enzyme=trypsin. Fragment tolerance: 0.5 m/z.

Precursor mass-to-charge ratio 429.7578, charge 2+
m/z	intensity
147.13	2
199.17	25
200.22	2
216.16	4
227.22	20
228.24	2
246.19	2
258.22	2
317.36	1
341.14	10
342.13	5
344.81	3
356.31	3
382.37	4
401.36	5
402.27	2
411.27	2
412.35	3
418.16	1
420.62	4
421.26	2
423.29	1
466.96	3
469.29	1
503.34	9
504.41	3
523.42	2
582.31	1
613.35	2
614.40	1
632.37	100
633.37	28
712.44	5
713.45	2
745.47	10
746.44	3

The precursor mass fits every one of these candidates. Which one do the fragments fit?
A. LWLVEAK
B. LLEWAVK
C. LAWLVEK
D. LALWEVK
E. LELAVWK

LLEWAVK, labeled B.

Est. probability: 0.99
Annotated peaks:
- 147.13: y1
- 246.19: y2
- 503.34: y4
- 632.37: y5
- 745.47: y6
- 227.22: b2
- 356.31: b3
- 613.35: b5
- 712.44: b6
- 199.17: a2
- 504.41: y4 M+1
- 633.37: y5 M+1
- 713.45: b6 M+1
- 746.44: y6 M+1